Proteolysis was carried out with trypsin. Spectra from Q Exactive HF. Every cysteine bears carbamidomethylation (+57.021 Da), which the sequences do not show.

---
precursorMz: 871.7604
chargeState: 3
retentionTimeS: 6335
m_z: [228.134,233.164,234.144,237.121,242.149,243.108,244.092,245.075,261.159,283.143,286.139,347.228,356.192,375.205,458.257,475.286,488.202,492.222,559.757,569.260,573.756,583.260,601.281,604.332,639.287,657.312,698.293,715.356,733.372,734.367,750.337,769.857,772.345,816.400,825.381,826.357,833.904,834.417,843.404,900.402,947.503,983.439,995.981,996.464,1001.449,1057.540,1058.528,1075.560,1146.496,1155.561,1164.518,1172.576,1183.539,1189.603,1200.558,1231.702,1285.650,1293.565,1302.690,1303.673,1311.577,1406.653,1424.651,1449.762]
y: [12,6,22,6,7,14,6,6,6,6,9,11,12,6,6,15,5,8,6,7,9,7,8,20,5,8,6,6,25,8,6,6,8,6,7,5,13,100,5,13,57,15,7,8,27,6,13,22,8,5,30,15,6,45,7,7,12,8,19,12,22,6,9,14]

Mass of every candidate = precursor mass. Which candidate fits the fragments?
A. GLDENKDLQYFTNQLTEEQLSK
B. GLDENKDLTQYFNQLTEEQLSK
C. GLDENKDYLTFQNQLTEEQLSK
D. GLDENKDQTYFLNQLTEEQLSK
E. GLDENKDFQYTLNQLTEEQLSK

D

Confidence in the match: very high
Peak annotations: {"234.144": "y2", "347.228": "y3", "475.286": "y4", "604.332": "y5", "733.372": "y6", "834.417": "y7", "947.503": "y8", "1075.560": "y9", "1189.603": "y10", "1302.690": "y11", "1449.762": "y12", "286.139": "b3", "657.312": "b6", "772.345": "b7", "900.402": "b8", "1001.449": "b9", "1164.518": "b10", "1311.577": "b11", "1424.651": "b12", "769.857": "b13^2+", "458.257": "y4-NH3", "715.356": "y6-H2O", "816.400": "y7-H2O", "1057.540": "y9-H2O", "1058.528": "y9-NH3", "1172.576": "y10-NH3", "1285.650": "y11-NH3", "1155.561": "y19-H2O^2+", "983.439": "b9-H2O", "492.222": "b9-H2O^2+", "1146.496": "b10-H2O", "573.756": "b10-H2O^2+", "1293.565": "b11-H2O", "1406.653": "b12-H2O", "825.381": "b14-NH3^2+", "996.464": "b17-H2O^2+", "228.134": "internal LN", "233.164": "internal FL-CO", "242.149": "internal QL", "243.108": "internal NQ", "244.092": "internal EN", "245.075": "internal DE", "261.159": "internal FL", "356.192": "internal LNQ", "375.205": "internal FLN"}